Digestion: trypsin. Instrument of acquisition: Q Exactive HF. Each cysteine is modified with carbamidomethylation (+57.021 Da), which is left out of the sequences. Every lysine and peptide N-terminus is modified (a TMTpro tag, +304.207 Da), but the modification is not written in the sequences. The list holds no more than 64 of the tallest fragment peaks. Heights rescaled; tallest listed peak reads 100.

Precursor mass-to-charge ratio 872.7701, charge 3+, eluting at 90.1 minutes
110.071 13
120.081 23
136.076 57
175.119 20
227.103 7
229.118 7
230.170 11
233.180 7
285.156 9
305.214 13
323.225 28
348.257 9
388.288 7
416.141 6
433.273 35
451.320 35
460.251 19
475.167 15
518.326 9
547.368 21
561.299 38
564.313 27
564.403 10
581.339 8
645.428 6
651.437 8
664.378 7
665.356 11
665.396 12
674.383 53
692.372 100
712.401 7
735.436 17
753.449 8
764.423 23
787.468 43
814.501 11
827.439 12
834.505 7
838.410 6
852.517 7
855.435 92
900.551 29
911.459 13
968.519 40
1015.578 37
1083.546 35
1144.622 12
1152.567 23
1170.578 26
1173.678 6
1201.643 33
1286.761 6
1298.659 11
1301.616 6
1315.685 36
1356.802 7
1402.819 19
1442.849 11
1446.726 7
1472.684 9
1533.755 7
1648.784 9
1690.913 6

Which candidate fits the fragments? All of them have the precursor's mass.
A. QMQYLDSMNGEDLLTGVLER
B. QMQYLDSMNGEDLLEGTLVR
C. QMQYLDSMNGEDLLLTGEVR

C, QMQYLDSMNGEDLLLTGEVR. The b and y ions that match come to 20 for A, 20 for B and 22 for C.

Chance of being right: 99%
Annotation: 175.119 y1, 460.251 y4, 561.299 y5, 674.383 y6, 787.468 y7, 900.551 y8, 1015.578 y9, 1144.622 y10, 1201.643 y11, 1315.685 y12, 1446.726 y13, 1533.755 y14, 1648.784 y15, 433.273 b1, 564.313 b2, 692.372 b3, 855.435 b4, 968.519 b5, 1083.546 b6, 1170.578 b7, 1301.616 b8, 1472.684 b10, 1298.659 y12-NH3, 838.410 b4-NH3, 1152.567 b7-H2O, 664.378 a3, 827.439 a4, 229.118 internal-LD, 416.141 internal-NGED, 136.076 imm. Y, 305.214 tag ion